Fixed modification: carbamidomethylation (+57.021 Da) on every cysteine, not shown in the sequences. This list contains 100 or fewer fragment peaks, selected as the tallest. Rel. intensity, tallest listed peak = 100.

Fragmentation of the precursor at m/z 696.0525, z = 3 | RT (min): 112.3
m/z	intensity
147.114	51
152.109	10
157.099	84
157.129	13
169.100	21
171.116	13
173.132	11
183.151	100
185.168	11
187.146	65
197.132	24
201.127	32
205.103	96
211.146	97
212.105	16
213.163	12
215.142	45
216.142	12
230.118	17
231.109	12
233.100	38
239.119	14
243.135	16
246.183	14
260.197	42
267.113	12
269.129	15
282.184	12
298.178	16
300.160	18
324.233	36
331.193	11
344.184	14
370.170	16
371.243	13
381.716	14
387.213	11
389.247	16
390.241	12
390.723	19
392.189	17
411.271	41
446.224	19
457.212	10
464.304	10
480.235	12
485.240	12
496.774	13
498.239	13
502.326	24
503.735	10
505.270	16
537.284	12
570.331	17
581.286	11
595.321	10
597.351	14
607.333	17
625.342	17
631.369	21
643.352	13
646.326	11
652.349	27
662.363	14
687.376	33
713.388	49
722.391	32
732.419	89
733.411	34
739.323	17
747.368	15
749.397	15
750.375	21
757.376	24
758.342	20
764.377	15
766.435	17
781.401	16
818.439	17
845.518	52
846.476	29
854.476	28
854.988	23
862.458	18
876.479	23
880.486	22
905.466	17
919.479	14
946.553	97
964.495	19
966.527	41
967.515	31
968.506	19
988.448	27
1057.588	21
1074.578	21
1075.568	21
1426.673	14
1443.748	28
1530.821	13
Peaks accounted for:
147.114  y1
260.197  y2
389.247  y3
502.326  y4
631.369  y5
732.419  y6
946.553  y8
722.391  y13++
1530.821  y14
662.363  y18+++
233.100  b2
643.352  b6
1057.588  y9-NH3
713.388  y13-H2O++
625.342  b6-H2O
205.103  a2
298.178  LSP internal
324.233  PIL internal
344.184  LTE internal
Candidate: TMPILSPGNTQTLTELELK [0.99]
Mass error: +15.8 ppm
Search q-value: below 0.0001
Protein: Nuclear pore complex protein Nup85 (NUP85, Q9BW27)
Protein positions: 239-257
Species: Homo sapiens
Measured neutral mass: 2085.136 Da

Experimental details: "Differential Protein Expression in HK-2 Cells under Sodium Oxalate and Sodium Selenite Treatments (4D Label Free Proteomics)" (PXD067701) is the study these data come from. Source organism: Homo sapiens. Sample details: strain: HK-2; material: cells. Digested with trypsin. For these measurements the instrument was Q Exactive and fragmentation was done by HCD.